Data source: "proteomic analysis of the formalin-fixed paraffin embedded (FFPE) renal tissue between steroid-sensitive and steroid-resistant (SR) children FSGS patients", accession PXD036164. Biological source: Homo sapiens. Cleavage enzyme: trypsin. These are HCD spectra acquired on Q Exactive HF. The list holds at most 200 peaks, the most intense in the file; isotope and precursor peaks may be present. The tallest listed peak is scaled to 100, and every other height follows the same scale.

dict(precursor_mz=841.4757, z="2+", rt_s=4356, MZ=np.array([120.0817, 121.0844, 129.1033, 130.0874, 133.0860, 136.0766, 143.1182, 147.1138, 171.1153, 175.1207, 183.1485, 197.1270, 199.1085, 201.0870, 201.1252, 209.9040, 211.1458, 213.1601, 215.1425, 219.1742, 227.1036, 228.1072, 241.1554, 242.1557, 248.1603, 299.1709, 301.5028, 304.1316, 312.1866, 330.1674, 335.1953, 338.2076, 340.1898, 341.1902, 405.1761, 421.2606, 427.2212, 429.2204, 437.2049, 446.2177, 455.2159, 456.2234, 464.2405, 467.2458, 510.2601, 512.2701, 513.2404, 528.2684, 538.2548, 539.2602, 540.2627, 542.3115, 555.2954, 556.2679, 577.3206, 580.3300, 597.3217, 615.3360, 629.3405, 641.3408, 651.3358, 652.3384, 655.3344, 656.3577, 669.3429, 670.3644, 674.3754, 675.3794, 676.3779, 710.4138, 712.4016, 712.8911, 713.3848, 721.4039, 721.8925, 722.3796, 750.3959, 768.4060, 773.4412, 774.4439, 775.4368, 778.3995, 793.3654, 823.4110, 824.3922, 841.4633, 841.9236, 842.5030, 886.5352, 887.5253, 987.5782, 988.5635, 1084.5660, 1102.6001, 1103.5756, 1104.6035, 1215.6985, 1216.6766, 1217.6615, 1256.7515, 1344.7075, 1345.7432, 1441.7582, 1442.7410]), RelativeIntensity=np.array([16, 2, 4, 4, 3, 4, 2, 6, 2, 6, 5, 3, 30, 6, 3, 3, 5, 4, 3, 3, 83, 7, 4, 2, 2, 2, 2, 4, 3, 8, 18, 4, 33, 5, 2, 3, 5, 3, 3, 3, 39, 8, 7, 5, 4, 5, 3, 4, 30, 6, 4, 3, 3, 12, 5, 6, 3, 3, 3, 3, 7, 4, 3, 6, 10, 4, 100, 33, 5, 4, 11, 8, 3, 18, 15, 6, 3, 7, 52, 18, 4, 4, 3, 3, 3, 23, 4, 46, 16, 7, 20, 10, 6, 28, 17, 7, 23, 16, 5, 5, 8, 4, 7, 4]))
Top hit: (+27.99)-LVPELDTIVPLESTK (confidence 0.90)
Molecular formula: C76H128N16O26
Calculated monoisotopic mass: 1680.9186 Da
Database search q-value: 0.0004
Source protein: Propionyl-CoA carboxylase beta chain, mitochondrial (PCCB, P05166)
Position in protein: 298-312
Precursor neutral mass: 1680.937 Da
Residues the ladder does not order: L1-V2
Fragment assignments:
- 147.1138: y1
- 248.1603: y2
- 335.1953: y3
- 464.2405: y4
- 577.3206: y5
- 674.3754: y6
- 773.4412: y7
- 886.5352: y8
- 987.5782: y9
- 1102.6001: y10
- 1215.6985: y11
- 1344.7075: y12
- 1441.7582: y13
- 721.4039: y13^2
- 241.1554: b2
- 338.2076: b3
- 467.2458: b4
- 580.3300: b5
- 129.1033: y1-H2O
- 130.0874: y1-NH3
- 446.2177: y4-H2O
- 656.3577: y6-H2O
- 712.4016: y13-H2O^2
- 712.8911: y13-NH3^2
- 778.3995: b7-H2O
- 213.1601: a2
- 841.4633: precursor^2
- 183.1485: internal PL-CO
- 197.1270: internal VP
- 199.1085: internal PE-CO
- 211.1458: internal PL
- 227.1036: internal PE
- 330.1674: internal LDT
- 340.1898: internal PEL
- 427.2212: internal PLES
- 455.2159: internal PELD
- 528.2684: internal PLEST
- 669.3429: internal PELDTI
- 228.1072: internal PE+i
- 341.1902: internal PEL+i
- 456.2234: internal PELD+i
- 675.3794: y6+i
- 676.3779: y6+2i
- 774.4439: y7+i